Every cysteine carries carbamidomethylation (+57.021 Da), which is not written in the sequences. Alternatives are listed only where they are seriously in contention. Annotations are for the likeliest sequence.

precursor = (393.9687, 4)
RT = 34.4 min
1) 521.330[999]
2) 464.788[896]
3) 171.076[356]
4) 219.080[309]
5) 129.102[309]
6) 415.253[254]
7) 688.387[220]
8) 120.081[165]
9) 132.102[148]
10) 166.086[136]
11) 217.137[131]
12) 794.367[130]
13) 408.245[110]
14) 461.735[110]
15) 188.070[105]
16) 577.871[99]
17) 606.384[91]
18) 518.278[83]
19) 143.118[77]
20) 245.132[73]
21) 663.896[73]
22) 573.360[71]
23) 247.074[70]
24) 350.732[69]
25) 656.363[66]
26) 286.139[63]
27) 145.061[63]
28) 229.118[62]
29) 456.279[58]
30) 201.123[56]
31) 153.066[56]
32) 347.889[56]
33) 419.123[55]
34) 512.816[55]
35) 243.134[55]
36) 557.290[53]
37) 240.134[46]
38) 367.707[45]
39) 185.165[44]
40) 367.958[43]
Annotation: 132.102 y1+ +L, 350.732 y5++, 415.253 y6++ +E, 464.788 y7++ +V, 521.330 y8++ +I, 347.889 y8+++, 577.871 y9++ +I, 606.384 y10++ +G, 663.896 y11++ +D, 247.074 b2+ +DM, 419.123 b4+ +DG, 456.279 y7-NH3++, 512.816 y8-NH3++, 219.080 a2+, 201.123 int(VE-CO), 229.118 int(VE), 286.139 int(DGI)
Candidate: DMDGIIVEKQRRL - very strong, 99%
Share of listed intensity explained: 57%
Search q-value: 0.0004
From protein: Eukaryotic translation initiation factor 3 subunit A (EIF3A, Q14152)
Organism: Homo sapiens
Residues whose order the peaks leave open: D1-M2, K9-R12

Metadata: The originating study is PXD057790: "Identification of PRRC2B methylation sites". In terms of species, the sample is from Homo sapiens. Experimental condition: strain: HEK 293T; extract: chymotrypsin digest. The enzyme used for digestion was chymotrypsin. Fragment spectra were generated by HCD and measured on Q Exactive.